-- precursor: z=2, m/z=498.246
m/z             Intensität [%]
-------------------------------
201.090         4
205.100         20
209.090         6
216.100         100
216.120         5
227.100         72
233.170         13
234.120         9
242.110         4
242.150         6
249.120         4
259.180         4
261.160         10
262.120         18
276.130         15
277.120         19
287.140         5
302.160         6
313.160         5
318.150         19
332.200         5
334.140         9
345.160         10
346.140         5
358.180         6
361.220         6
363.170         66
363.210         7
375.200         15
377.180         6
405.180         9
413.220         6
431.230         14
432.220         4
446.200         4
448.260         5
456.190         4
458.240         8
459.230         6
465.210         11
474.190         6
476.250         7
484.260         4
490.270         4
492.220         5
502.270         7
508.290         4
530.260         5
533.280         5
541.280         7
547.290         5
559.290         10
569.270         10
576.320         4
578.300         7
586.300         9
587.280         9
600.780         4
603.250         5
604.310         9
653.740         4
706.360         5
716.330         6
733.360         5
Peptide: TNFLAGFEP, probable
PTMs: none; Intensity explained: 61%; Backbone bonds with an ion: 5 of 8; Observed mass: 994.477 Da
Assignments:
| m/z | ion |
|---|---|
| 205.100 | int. GF |
| 216.100 | b2 |
| 227.100 | y2-H2O |
| 242.150 | int. LAG |
| 261.160 | int. FL |
| 262.120 | int. NF |
| 277.120 | int. FE |
| 332.200 | int. FLA |
| 334.140 | int. GFE |
| 345.160 | b3-H2O |
| 346.140 | b3-NH3 |
| 363.170 | b3 |
| 405.180 | int. AGFE |
| 448.260 | a4 |
| 458.240 | b4-H2O |
| 459.230 | b4-NH3 |
| 476.250 | b4 |
| 530.260 | b5-NH3 |
| 547.290 | b5 |
| 576.320 | a6 |
| 586.300 | b6-H2O |
| 587.280 | b6-NH3 |
| 604.310 | b6 |
| 733.360 | b7-H2O |

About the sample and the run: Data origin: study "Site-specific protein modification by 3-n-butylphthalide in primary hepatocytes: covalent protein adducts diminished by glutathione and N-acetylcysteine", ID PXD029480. The sample derives from Rattus norvegicus. The study compares the hepatotoxicity of 3-n-butylphthalide and its major metabolites in primary human and rat hepatocytes, and maps covalent protein adducts formed by the reactive metabolite 3-OH-NBP. It also tests whether glutathione or N-acetylcysteine reduces these adducts. The single deposited run appears to be a control sample from rat hepatocytes. Cleaved with trypsin. The mass spectrometer used for acquisition was Q Exactive HF-X.